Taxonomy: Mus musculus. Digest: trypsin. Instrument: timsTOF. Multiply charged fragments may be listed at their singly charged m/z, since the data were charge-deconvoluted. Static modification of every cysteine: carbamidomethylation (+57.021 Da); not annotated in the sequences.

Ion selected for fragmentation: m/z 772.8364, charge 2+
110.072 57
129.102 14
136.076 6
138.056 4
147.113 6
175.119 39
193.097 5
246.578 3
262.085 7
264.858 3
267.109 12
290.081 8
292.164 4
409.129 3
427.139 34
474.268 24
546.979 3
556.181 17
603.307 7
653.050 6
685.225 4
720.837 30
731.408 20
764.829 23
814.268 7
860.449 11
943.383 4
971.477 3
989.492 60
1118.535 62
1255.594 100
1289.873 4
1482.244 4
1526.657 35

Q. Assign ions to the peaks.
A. 175.119 is y1; 474.268 is y4; 603.307 is y5; 731.408 is y6; 860.449 is y7; 989.492 is y8; 1118.535 is y9; 1255.594 is y10; 290.081 is b2; 427.139 is b3; 556.181 is b4; 685.225 is b5; 814.268 is b6; 971.477 is y8-H2O; 409.129 is b3-H2O; 262.085 is a2; 267.109 is internal EH; 110.072 is imm. H

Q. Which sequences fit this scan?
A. CEHEEEKEGLER
Estimated confidence: near certain

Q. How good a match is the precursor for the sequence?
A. Expected m/z 772.8359; deviation +0.6 ppm.

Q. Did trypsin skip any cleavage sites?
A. The chain stayed uncut after K7, which makes 1.